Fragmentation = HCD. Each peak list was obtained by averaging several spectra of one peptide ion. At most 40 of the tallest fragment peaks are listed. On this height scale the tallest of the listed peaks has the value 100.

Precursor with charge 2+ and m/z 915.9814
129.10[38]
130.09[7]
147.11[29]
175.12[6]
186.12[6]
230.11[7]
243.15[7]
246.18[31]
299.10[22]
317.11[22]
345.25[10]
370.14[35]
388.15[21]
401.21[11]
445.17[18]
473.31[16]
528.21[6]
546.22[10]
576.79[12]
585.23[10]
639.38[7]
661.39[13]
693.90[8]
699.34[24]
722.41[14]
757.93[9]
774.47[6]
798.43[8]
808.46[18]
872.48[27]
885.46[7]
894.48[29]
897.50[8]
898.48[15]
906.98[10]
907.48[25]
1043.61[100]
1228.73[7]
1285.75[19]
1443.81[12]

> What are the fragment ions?
147.11 y1 +K
246.18 y2 +V
345.25 y3 +V
473.31 y5 +GA
661.39 y7 +ST
774.47 y8 +L
1043.61 y11 +PAT
1228.73 y13 +GK
1285.75 y14 +G
693.90 y15++ +T
1443.81 y16 +G
722.41 y16++
757.93 y17++ +A
808.46 y18++ +T
317.11 b3 +(+43.01)-GDT
388.15 b4 +A
445.17 b5 +G
546.22 b6 +T
129.10 y1-H2O
130.09 y1-NH3
299.10 b3-H2O
370.14 b4-H2O
528.21 b6-H2O
585.23 b7-H2O
576.79 b13-H2O++
699.34 b16-H2O++
906.98 precursor-H2O++
907.48 precursor-NH3++
186.12 internal-GK
230.11 internal-TAG
243.15 internal-GGK

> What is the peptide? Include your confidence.
#1 (+43.01)-GDTAGTGGKPATLSTGAVVK (99%)

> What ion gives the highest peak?
m/z: 1043.61 | Ion: y11 | Description: the last 11 residues (PATLSTGAVVK), charge 1+

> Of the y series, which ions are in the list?
y1, y2, y3, y5, y7, y8, y11, y13, y14, y15, y16, y17 and y18.

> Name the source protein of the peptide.
Elongation factor P (efp, P0A6N4), residues 144 to 163.

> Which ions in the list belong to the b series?
b3, b4, b5 and b6.